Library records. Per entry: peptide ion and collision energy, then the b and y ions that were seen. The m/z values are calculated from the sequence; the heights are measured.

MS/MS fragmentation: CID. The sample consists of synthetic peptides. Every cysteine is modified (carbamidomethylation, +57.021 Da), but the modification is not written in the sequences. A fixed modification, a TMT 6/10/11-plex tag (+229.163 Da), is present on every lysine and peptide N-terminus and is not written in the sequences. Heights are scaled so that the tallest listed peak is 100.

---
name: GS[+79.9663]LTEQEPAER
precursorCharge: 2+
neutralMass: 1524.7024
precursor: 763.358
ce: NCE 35
mz: [287.192, 304.162, 375.199, 454.190, 472.251, 567.274, 601.294, 668.322, 729.353, 797.364, 858.395, 925.423, 959.443, 1054.466, 1072.527, 1222.555, 1351.598]
h: [7.00, 2.00, 2.00, 16.00, 100.00, 3.00, 22.00, 5.00, 43.99, 12.00, 18.01, 17.00, 30.00, 66.99, 54.00, 4.00, 15.00]
ann: ["b1", "y2", "y3", "b2", "y4", "b3", "y5", "b4", "y6", "b5", "y7", "b6", "y8", "b7", "y9", "b9", "b10"]

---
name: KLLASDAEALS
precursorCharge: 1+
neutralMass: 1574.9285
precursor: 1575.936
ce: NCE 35
mz: [587.428, 700.512, 813.596, 884.633, 971.665, 989.515, 1086.692, 1157.729, 1286.772, 1357.809, 1470.893]
h: [17.00, 14.00, 18.99, 16.00, 9.00, 2.00, 100.00, 17.00, 50.98, 64.01, 95.02]
ann: ["b1", "b2", "b3", "b4", "b5", "y10", "b6", "b7", "b8", "b9", "b10"]

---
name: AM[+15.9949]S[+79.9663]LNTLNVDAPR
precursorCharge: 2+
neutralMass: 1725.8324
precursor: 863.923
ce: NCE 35
mz: [272.172, 301.207, 343.209, 448.243, 458.236, 557.304, 640.306, 671.347, 728.325, 784.431, 842.368, 885.479, 999.522, 1056.500, 1112.606, 1170.543, 1269.611, 1279.604, 1384.638, 1426.640, 1455.675, 1552.728]
h: [7.00, 4.00, 71.00, 7.00, 10.00, 8.00, 2.00, 21.00, 3.00, 100.00, 23.00, 10.00, 16.00, 2.00, 34.01, 6.00, 10.00, 3.00, 40.99, 1.00, 11.00, 1.00]
ann: ["y2", "b1", "y3", "b2", "y4", "y5", "y11++", "y6", "b4", "y7", "b5", "y8", "y9", "b7", "y10", "b8", "b9", "y11", "b10", "y12", "b11", "b12"]

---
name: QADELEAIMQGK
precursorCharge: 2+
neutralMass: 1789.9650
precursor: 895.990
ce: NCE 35
mz: [358.229, 376.276, 429.266, 433.297, 544.293, 561.356, 673.335, 692.396, 786.419, 805.480, 876.517, 915.462, 986.499, 1005.560, 1099.583, 1118.644, 1230.624, 1247.687, 1358.682, 1362.714, 1415.704, 1433.751]
h: [22.00, 16.00, 12.00, 28.00, 100.00, 24.00, 42.99, 74.02, 33.01, 32.01, 42.99, 50.00, 64.01, 34.01, 54.00, 32.01, 27.00, 73.00, 16.00, 16.00, 8.00, 27.00]
ann: ["b1", "y1", "b2", "y2", "b3", "y3", "b4", "y4", "b5", "y5", "y6", "b6", "b7", "y7", "b8", "y8", "b9", "y9", "b10", "y10", "b11", "y11"]

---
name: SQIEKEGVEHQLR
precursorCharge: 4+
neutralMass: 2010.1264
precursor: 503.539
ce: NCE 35
mz: [175.119, 277.164, 288.203, 317.202, 341.685, 391.219, 416.262, 419.730, 442.256, 445.261, 484.251, 485.270, 522.826, 532.631, 553.320, 558.345, 565.651, 575.318, 587.348, 613.012, 615.858, 662.880, 665.393, 682.363, 687.387, 727.402, 729.914, 781.432, 783.944, 798.443, 838.453, 967.496]
h: [4.00, 20.00, 10.00, 3.00, 3.00, 3.00, 33.01, 21.00, 11.00, 28.00, 10.00, 16.00, 34.01, 27.00, 49.00, 15.00, 2.00, 22.00, 62.01, 14.00, 100.00, 21.00, 52.98, 33.01, 6.00, 10.00, 58.98, 4.00, 1.00, 4.00, 7.00, 2.00]
ann: ["y1", "y4++", "y2", "b1", "y5++", "y6++", "y3", "y7++", "y9+++", "b2", "y8++", "y10+++", "b5++", "b10+++", "y4", "b3", "y12+++", "b11+++", "b6++", "b12+++", "b7++", "y9++", "b8++", "y5", "b4", "y10++", "b9++", "y6", "y11++", "b10++", "y7", "y8"]

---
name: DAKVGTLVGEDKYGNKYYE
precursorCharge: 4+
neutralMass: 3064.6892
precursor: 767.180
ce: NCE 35
mz: [345.197, 387.250, 436.784, 465.295, 474.187, 501.758, 515.818, 572.361, 621.895, 634.382, 641.668, 650.405, 679.363, 688.736, 707.743, 713.045, 714.927, 732.053, 745.758, 761.919, 772.440, 773.492, 819.432, 831.445, 864.844, 872.561, 883.954, 884.161, 907.840, 912.464, 919.198, 929.582, 945.488, 951.069, 961.999, 1002.509, 1018.541, 1030.630, 1069.065, 1097.575, 1147.109, 1165.573, 1242.782, 1378.294]
h: [24.00, 20.00, 24.00, 8.00, 4.00, 24.00, 60.01, 64.01, 75.98, 32.01, 20.00, 20.00, 16.00, 43.99, 8.00, 4.00, 48.00, 12.00, 32.01, 4.00, 39.99, 4.00, 32.01, 16.00, 12.00, 12.00, 20.00, 12.00, 100.00, 96.00, 8.00, 4.00, 16.00, 8.00, 56.01, 36.01, 36.01, 8.00, 8.00, 32.01, 4.00, 12.00, 4.00, 20.00]
ann: ["b1", "b3++", "b4++", "b5++", "y3", "y6++", "b6++", "b7++", "b8++", "b12+++", "y12+++", "b9++", "y13+++", "b13+++", "b14+++", "y14+++", "b10++", "y15+++", "b15+++", "y8++", "b11++", "b3", "y9++", "y4", "b16+++", "b4", "y10++", "y17+++", "y18+++", "y11++", "b17+++", "b5", "y5", "b12++", "y12++", "y6", "y13++", "b6", "y14++", "y15++", "y16++", "y7", "b8", "b17++"]

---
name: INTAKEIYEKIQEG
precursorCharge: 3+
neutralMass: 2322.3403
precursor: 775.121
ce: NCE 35
mz: [343.254, 457.297, 493.824, 558.345, 604.840, 614.887, 629.382, 669.361, 696.419, 760.940, 803.482, 847.990, 883.509, 932.525, 934.032, 939.569, 986.640, 991.054, 996.111, 1060.140, 1095.588, 1115.682, 1208.672, 1228.767, 1337.715, 1391.830, 1520.872]
h: [12.29, 8.77, 17.54, 100.00, 3.51, 57.93, 10.53, 3.51, 38.60, 36.85, 26.33, 8.77, 10.53, 24.57, 15.80, 14.04, 1.76, 59.68, 17.54, 5.26, 38.60, 3.51, 17.54, 3.51, 7.02, 7.02, 3.51]
ann: ["b1", "b2", "b5++", "b3", "y8++", "b7++", "b4", "y9++", "b8++", "b9++", "y5", "y10++", "y11++", "y6", "y12++", "b10++", "b5", "y13++", "b11++", "b12++", "y7", "b6", "y8", "b7", "y9", "b8", "b9"]

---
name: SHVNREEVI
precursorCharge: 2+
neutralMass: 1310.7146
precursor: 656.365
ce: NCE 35
mz: [231.170, 317.202, 334.190, 412.240, 454.261, 476.762, 498.267, 541.283, 553.330, 590.817, 645.357, 667.372, 759.400, 823.474, 858.468, 995.527, 1081.559, 1180.627]
h: [1.47, 8.83, 2.94, 14.71, 16.17, 22.06, 2.94, 100.00, 14.71, 91.16, 4.41, 7.35, 11.77, 1.47, 11.77, 17.65, 2.94, 1.47]
ann: ["y2", "b1", "b4++", "b5++", "b2", "b6++", "y8++", "b7++", "b3", "b8++", "y5", "b4", "y6", "b5", "y7", "y8", "b7", "b8"]

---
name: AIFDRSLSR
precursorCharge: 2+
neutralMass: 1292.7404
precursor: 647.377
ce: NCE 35
mz: [301.207, 309.688, 375.235, 414.291, 416.748, 460.264, 462.267, 516.806, 560.322, 561.360, 618.368, 676.387, 733.395, 832.488, 880.464, 993.548, 1032.604, 1119.636]
h: [8.11, 6.76, 2.70, 8.11, 1.35, 2.70, 24.33, 2.70, 37.84, 12.16, 64.84, 100.00, 1.35, 4.05, 1.35, 2.70, 2.70, 16.21]
ann: ["b1", "y5++", "y3", "b2", "b5++", "b6++", "y4", "b7++", "b8++", "b3", "y5", "b4", "y6", "b5", "y7", "y8", "b7", "b8"]

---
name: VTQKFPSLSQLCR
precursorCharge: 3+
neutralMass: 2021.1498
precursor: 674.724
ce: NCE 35
mz: [329.239, 335.150, 430.286, 432.224, 448.234, 458.305, 480.750, 531.839, 554.284, 558.345, 576.292, 580.366, 623.882, 663.324, 680.424, 723.940, 732.913, 776.408, 787.969, 796.943, 844.511, 847.466, 863.440, 915.603, 924.526, 960.493, 1062.671, 1107.562, 1246.756]
h: [15.00, 2.00, 5.00, 1.00, 5.00, 58.98, 1.00, 100.00, 3.00, 10.00, 5.00, 5.00, 34.01, 18.99, 12.00, 24.00, 17.00, 8.00, 62.99, 14.00, 31.01, 85.01, 9.00, 7.00, 38.99, 77.00, 5.00, 16.00, 1.00]
ann: ["b1", "y2", "b2", "y7++", "y3", "b4++", "y8++", "b5++", "y9++", "b3", "y4", "b6++", "b7++", "y5", "b8++", "b9++", "y10++", "y6", "b10++", "y11++", "b11++", "y12++", "y7", "b4", "b12++", "y8", "b5", "y9", "b7"]

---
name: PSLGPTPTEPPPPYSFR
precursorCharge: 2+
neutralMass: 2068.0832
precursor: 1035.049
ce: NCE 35
mz: [414.255, 527.339, 584.361, 669.336, 743.372, 766.388, 771.883, 782.461, 863.441, 960.494, 980.561, 1089.536, 1109.604, 1190.584, 1206.657, 1287.637, 1303.710, 1388.684, 1485.737, 1542.759, 1655.843, 1742.875, 1894.979]
h: [10.00, 14.00, 15.00, 3.00, 1.00, 7.00, 5.00, 15.00, 9.00, 100.00, 7.00, 3.00, 68.99, 2.00, 7.00, 21.00, 2.00, 1.00, 15.00, 24.00, 4.00, 2.00, 2.00]
ann: ["b2", "b3", "b4", "y5", "y13++", "y6", "y14++", "b6", "y7", "y8", "b8", "y9", "b9", "y10", "b10", "y11", "b11", "y12", "y13", "y14", "y15", "y16", "b16"]

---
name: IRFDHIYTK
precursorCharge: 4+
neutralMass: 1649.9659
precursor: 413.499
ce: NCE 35
mz: [239.165, 250.181, 300.175, 320.697, 337.869, 376.276, 377.239, 381.229, 392.224, 425.906, 449.758, 477.323, 499.355, 506.301, 587.832, 640.387]
h: [2.00, 1.00, 6.00, 8.00, 7.00, 23.00, 7.00, 22.00, 25.00, 6.00, 100.00, 62.99, 1.00, 77.98, 11.00, 14.00]
ann: ["y2++", "b2++", "b5+++", "y3++", "b6+++", "y1", "y4++", "b4++", "b7+++", "b8+++", "b5++", "y2", "b2", "b6++", "b7++", "y3"]